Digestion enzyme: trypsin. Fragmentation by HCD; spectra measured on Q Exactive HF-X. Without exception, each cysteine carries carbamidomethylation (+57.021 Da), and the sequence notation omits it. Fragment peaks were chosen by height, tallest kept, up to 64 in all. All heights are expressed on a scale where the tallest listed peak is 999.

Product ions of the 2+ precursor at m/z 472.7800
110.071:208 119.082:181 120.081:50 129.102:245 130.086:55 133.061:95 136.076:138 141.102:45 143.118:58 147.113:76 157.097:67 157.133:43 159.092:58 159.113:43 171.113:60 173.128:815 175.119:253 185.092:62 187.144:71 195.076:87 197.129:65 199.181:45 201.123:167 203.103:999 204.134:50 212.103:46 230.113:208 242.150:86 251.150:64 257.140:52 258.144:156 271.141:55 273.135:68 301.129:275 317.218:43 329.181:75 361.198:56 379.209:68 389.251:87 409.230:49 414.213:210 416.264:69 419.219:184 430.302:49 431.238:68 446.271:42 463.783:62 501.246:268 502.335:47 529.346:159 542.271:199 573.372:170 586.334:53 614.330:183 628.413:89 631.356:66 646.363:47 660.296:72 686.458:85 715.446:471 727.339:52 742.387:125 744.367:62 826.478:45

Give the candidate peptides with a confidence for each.
TQSVILQR, probability 99%

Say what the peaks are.
mz,ion
175.119,y_1
416.264,y_3
529.346,y_4
628.413,y_5
715.446,y_6
230.113,b_2
826.478,y_7-NH3
212.103,b_2-H2O

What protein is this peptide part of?
Nuclear export receptor crm1 (A0A0F7SET8), residues 943 to 950.

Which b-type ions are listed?
b2.